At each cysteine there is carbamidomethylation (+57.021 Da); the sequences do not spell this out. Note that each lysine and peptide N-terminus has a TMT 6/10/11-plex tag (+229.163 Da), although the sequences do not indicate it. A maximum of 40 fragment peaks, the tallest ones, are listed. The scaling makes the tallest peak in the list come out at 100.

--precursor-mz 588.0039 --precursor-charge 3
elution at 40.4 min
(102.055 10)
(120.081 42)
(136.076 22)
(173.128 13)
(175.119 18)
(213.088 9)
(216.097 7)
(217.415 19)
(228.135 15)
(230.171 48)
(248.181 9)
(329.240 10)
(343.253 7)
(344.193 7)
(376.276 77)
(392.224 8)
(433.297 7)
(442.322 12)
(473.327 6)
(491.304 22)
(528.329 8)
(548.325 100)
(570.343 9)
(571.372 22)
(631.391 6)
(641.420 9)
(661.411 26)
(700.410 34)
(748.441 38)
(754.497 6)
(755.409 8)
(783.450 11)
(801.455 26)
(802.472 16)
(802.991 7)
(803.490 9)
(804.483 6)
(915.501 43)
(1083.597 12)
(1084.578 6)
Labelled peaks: 376.276 is y1 +K, 491.304 is y2 +D, 548.325 is y3 +G, 661.411 is y4 +L, 748.441 is y5 +S, 329.240 is b1 +V, 442.322 is b2 +L, 571.372 is b3 +E, 700.410 is b4 +E, 801.455 is b5 +T, 915.501 is b6 +N, 783.450 is b5-H2O, 1083.597 is b8-H2O, 1084.578 is b8-NH3, 216.097 is TN internal, 102.055 is imm(E), 230.171 is whole tag
Leading candidate: VLEETNVSLGDK - almost certain
Formula: C71[13C]8H134N16[15N]2O26; Calculated monoisotopic mass: 1760.9926 Da; Bonds covered: 11 of 11; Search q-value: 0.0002; Observed mass: 1760.990 Da; Order taken from the database: none

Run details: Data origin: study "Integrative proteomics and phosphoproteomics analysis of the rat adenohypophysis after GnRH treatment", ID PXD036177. Origin (species): Rattus norvegicus. Recorded for this sample: material: adenohypophysis; multiplexed conditions: negative control and GnRH (gonadorelin) treated. The protease here was trypsin. The instrument in this experiment was Q Exactive HF; ions were fragmented by HCD.